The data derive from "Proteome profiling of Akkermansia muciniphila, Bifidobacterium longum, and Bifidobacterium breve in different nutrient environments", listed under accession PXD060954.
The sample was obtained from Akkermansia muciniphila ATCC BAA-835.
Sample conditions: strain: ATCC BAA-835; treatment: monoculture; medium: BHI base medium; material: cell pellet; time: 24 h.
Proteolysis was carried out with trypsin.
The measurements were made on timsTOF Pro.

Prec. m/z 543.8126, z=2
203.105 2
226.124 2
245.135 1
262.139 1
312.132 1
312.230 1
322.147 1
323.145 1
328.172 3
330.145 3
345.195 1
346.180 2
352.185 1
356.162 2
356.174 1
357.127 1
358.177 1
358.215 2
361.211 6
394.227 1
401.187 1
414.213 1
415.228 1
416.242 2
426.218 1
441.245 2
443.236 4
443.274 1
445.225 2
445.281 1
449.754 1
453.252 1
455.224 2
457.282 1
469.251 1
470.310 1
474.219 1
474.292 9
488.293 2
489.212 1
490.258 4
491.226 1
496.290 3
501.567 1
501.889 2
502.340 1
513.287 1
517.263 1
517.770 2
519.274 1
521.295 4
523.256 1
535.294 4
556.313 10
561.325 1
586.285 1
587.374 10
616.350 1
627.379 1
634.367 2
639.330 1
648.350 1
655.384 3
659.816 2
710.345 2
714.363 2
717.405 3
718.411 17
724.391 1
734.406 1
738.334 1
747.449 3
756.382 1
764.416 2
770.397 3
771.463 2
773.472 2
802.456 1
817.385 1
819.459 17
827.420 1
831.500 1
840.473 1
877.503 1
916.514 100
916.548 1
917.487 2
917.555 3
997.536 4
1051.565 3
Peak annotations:
y2: 262.139
int. PTM: 330.145
int. TMI: 346.180
int. MIL: 358.215
y3: 361.211
y8-H2O++: 449.754
int. MILV: 457.282
y4: 474.292
prec-NH3++: 535.294
int. PTMIL: 556.313
y5: 587.374
int. PTMILV: 655.384
y6: 718.411
y7: 819.459
y8: 916.514
Top hit: GIPTMILVDK (99%)
Modified residues: none; Formula: C49H87N11O14S; Mass error: -4.4 ppm; Intensity explained: 60%; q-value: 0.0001; Source protein: Redoxin domain protein (Amuc_0378, B2UNA5); Organism: Akkermansia muciniphila; Stretches of unproven order: G1-I2, D9-K10